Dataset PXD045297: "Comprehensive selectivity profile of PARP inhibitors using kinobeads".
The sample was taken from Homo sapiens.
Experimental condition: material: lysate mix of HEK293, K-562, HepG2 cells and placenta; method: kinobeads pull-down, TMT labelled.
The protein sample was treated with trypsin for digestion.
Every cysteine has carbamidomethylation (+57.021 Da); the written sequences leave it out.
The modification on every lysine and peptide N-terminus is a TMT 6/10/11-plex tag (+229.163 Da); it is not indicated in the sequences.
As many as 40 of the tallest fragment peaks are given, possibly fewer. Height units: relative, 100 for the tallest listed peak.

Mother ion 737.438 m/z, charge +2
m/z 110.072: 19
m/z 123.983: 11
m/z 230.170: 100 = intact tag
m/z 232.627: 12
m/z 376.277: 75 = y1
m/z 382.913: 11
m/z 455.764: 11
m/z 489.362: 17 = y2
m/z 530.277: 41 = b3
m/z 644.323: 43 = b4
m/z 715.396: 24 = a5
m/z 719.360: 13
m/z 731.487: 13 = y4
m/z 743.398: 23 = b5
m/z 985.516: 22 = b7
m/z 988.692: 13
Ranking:
- GNENVLEIK (99%)
Mods: only the fixed ones
Elemental formula: C59[13C]8H114N14[15N]2O20
Monoisotopic mass: 1472.8604 Da
Intensity explained: 80%
Backbone bonds with an ion: 5 of 8
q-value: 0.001
Protein's organism: Homo sapiens
Measured neutral mass: 1472.861 Da
Cleavage: one end was not made by the enzyme
Order taken from the database: G1-E3, L6-E7